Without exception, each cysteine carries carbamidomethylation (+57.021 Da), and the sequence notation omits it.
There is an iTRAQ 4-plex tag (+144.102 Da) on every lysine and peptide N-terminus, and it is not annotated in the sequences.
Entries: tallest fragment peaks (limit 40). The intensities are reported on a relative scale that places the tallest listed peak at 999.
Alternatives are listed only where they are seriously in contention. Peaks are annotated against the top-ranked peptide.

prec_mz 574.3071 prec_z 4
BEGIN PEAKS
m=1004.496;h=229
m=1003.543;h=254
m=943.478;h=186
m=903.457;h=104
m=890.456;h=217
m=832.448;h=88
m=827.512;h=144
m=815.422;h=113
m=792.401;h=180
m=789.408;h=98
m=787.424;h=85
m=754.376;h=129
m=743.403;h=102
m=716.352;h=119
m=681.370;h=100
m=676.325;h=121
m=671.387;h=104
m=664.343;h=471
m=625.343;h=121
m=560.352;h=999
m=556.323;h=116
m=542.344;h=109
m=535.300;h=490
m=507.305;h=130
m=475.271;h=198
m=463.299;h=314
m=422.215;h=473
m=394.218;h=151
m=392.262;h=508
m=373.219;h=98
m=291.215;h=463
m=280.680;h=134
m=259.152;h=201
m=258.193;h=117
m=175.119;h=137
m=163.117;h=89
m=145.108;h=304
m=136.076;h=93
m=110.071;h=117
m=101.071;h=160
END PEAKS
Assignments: 101.07 (imm Q), 136.08 (imm Y), 145.11 (tag ion), 259.15 (b1), 280.68 (y4 2+), 291.22 (y1), 392.26 (y2), 394.22 (a2), 422.22 (b2), 463.30 (y3), 507.31 (a3), 535.30 (b3), 542.34 (y4-H2O), 556.32 (internal PGKE), 560.35 (y4), 664.34 (b4), 671.39 (y5-NH3), 716.35 (internal PGKEC), 743.40 (y11-NH3 2+), 754.38 (b10 2+), 792.40 (b5), 815.42 (internal PGKECV), 943.48 (b14-NH3 2+)
Sequence: NYLEQPGKECVQPATK
Posterior probability: 99%
PTMs: only the fixed ones
Chemical formula: C92[13C]9H164N25[15N]3O30S
Calculated monoisotopic mass: 2293.2102 Da
Share of listed intensity explained: 72%
Bonds covered: 10 of 15
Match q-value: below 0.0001
Protein: Sarcoplasmic/endoplasmic reticulum calcium ATPase 2 (Atp2a2, O55143)
Location: 989-1004
Species: Mus musculus
Precursor neutral mass: 2293.199 Da

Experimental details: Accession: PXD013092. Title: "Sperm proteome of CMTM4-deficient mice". The sample comes from Mus musculus. Sample conditions: material: sperm; itraq mix: Cmtm4 knockout and wild type. Peptides were generated by digestion with trypsin. Acquired on Q Exactive.